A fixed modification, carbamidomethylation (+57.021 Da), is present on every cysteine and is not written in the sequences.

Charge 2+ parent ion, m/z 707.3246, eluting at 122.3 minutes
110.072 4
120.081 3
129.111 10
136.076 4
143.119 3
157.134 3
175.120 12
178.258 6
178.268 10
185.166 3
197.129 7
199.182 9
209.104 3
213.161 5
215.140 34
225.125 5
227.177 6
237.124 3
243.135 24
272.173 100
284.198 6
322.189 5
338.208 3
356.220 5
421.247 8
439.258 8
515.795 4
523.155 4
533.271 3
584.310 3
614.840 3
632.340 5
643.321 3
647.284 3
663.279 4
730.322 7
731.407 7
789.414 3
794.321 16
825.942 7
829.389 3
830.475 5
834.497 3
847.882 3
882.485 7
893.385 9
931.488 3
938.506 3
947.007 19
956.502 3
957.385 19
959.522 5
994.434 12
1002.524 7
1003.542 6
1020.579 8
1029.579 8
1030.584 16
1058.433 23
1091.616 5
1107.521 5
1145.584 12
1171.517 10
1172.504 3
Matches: {"ELLTYMM[+15.9949]EDPR": "80%", "ELLTYM[+15.9949]MEDPR": "20%"}
Source protein: Phosphate-specific transport system accessory protein PhoU (phoU, Q2KCV4); Protein positions: 171-181; Protein's organism: Rhizobium etli
Assignments (first sequence):
136.076 → imm Y
175.120 → y1
199.182 → int. LL-CO
215.140 → a2
225.125 → b2-H2O
227.177 → int. LL
243.135 → b2
272.173 → y2
338.208 → b3-H2O
356.220 → b3
439.258 → b4-H2O
523.155 → int. MM[+15.9949]ED
663.279 → y5
730.322 → y6-CH4SO
794.321 → y6
893.385 → y7-CH4SO
957.385 → y7
994.434 → y8-CH4SO
1058.433 → y8
1107.521 → y9-CH4SO
1171.517 → y9

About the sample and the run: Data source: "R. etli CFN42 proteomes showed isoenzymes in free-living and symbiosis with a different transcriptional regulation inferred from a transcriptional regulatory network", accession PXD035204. The origin of the sample is Rhizobium etli CFN 42. The sample: strain: CFN42; material: bacteroids from root nodules; setting: symbiosis with Phaseolus vulgaris; time: 18 days post-inoculation. Proteins were digested with trypsin. Fragmentation by HCD; spectra measured on LTQ.